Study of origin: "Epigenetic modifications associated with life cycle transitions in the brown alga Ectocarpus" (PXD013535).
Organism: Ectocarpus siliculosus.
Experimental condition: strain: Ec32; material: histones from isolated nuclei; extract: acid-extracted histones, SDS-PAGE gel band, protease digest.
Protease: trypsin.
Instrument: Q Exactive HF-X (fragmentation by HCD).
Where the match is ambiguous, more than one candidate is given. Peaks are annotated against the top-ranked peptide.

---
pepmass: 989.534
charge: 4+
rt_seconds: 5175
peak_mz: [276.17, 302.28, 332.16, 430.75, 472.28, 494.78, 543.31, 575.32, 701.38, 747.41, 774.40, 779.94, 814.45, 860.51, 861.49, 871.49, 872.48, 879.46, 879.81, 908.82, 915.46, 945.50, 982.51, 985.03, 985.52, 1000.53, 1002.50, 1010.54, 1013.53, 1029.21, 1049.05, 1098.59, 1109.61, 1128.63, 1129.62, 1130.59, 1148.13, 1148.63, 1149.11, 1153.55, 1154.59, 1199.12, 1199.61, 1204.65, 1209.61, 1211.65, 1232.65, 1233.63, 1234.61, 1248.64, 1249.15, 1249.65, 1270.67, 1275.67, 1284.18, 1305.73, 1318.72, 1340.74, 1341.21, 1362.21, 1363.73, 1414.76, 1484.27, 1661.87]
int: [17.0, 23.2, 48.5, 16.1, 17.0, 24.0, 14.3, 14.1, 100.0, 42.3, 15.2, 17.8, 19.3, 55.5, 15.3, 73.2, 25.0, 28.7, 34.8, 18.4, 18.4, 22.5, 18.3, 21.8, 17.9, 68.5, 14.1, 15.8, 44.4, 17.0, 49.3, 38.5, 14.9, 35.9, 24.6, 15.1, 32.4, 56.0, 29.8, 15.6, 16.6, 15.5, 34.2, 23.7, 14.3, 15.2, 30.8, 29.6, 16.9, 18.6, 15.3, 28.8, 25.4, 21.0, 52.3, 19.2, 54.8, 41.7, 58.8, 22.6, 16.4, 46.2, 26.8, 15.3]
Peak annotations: y7 = 701.38, y9 = 871.49, y10 = 1000.53, y22²⁺ isotope = 1148.63, b7 = 860.51, y25²⁺ = 1318.72, b23²⁺ = 1284.18, y20²⁺ = 1049.05, int. PFS = 332.16, y19²⁺ = 1013.53, b6 = 747.41, b24²⁺ = 1340.74, y21²⁺ = 1098.59, y11 = 1128.63, b21²⁺ isotope = 1199.61, y22²⁺ = 1148.13, b34³⁺ = 1232.65, y25³⁺ = 879.46, y28²⁺ = 1484.27, b8²⁺ = 494.78, y23²⁺ = 1204.65, y26²⁺ = 1362.21, precursor-H2O⁴⁺ = 985.03, b23-NH3²⁺ = 1275.67, b22²⁺ = 1248.64, y10-H2O = 982.51, y15²⁺ = 779.94, int. FK = 276.17, b7²⁺ = 430.75, b21²⁺ = 1199.12, b13²⁺ = 774.40, b9²⁺ = 543.31
Sequence: VRNLTYLQPFSPMLVVAHTNDVALFKEGLPASDAIK
Match confidence: 0.99
Runners-up: none
Modified residues: none
Theoretical neutral mass: 3954.1077 Da
Backbone bonds with an ion: 20 of 35
Source protein: Spondin domain-containing protein (Esi_0057_0084, D7G4K4)
Residues: 26-61
Observed mass: 3954.107 Da
Residues the ladder does not order: V1-Y6, P12-M13, H18-D21, G28-L29, P30-A34, I35-K36